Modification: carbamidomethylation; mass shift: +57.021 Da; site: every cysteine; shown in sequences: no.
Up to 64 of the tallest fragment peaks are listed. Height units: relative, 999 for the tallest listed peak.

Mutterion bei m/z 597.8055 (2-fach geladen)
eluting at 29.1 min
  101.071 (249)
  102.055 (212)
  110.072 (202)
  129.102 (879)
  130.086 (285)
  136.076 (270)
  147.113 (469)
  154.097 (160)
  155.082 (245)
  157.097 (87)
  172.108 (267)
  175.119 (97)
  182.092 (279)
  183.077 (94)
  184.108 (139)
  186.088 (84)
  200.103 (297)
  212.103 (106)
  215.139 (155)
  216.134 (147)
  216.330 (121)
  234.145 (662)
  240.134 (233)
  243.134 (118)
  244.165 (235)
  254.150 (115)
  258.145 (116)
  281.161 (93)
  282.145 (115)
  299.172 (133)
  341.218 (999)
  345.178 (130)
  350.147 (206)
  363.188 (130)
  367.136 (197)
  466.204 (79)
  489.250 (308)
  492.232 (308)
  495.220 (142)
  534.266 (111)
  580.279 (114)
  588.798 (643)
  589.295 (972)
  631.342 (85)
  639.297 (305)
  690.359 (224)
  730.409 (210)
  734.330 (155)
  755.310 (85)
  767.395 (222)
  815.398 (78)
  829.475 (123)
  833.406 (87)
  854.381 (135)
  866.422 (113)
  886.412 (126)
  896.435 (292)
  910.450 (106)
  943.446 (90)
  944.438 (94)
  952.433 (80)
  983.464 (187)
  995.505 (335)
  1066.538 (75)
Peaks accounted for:
mz,ion
589.295,p-NH3^2+
129.102,y1-H2O
234.145,y2
588.798,p-H2O^2+
147.113,y1
995.505,y8
492.232,y4
489.250,y8-H2O^2+
639.297,y5
200.103,b2
896.435,y7
130.086,y1-NH3
182.092,b2-H2O
172.108,a2
101.071,a1
240.134,EK-H2O internal
767.395,y6
102.055,Imm-E
216.134,y2-H2O
299.172,b3
363.188,y3
345.178,y3-H2O
258.145,EK internal
282.145,b3-NH3
183.077,b2-NH3
944.438,b8-NH3
281.161,b3-H2O
943.446,b8-H2O
815.398,b7-NH3
1066.538,y9
Candidate: QAVEKFEESK
Conf.: confident
PTMs: none
Elemental formula: C52H83N13O19
Calculated monoisotopic mass: 1193.5928 Da
Error: +3.0 ppm
Explained intensity: 60%
Bond coverage: 9 of 9
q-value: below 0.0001
Protein's organism: Homo sapiens
Residues whose order the peaks leave open: none

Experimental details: Sample organism: Homo sapiens. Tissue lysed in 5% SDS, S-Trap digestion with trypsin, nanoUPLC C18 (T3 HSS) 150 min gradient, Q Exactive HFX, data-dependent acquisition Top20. Recorded for this sample: material: brain tissue; clinical group: idiopathic Parkinson's disease. The enzyme used for digestion was trypsin. The method of fragmentation was HCD.